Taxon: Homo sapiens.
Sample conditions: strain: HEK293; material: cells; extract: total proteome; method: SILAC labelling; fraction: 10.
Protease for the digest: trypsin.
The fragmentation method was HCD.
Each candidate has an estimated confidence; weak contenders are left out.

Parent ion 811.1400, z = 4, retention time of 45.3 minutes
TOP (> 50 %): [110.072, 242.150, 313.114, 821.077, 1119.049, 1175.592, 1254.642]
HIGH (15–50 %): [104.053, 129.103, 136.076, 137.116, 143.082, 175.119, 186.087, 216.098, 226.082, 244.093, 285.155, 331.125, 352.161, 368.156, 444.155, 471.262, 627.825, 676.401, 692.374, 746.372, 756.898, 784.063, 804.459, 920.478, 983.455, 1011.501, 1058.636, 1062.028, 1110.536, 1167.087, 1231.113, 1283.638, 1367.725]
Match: ENSMSTLQ(+0.98)LNTSSTNHQLPSEHQTILSSR, toss-up or ENSMSTLQLNTSSTNHQLPSEHQTILSSR at M+1, long shot
The extra dalton could be deamidation or an isotope peak.
Protein match: E3 ubiquitin-protein ligase MARCHF7 (MARCHF7, Q9H992) | Position in protein: 188-216 | Protein's organism: Homo sapiens | Observed mass: 3240.531 Da
Peak identities, taking the likeliest candidate: imm M = 104.053, imm H = 110.072, y1 = 175.119, a2 = 216.098, b2-H2O = 226.082, int(QL) = 242.150, b2 = 244.093, b3-H2O = 313.114, b3 = 331.125, b4-H2O = 444.155, y8^2 = 471.262, y11^2 = 627.825, y6 = 676.401, y20^3 = 746.372, y21^3 = 784.063, y7 = 804.459, y18^2 = 1011.501, y19^2 = 1062.028, y20-NH3^2 = 1110.536, y20^2 = 1119.049, y21-NH3^2 = 1167.087, y21^2 = 1175.592, y22-H2O^2 = 1231.113, y11 = 1254.642, y12 = 1367.725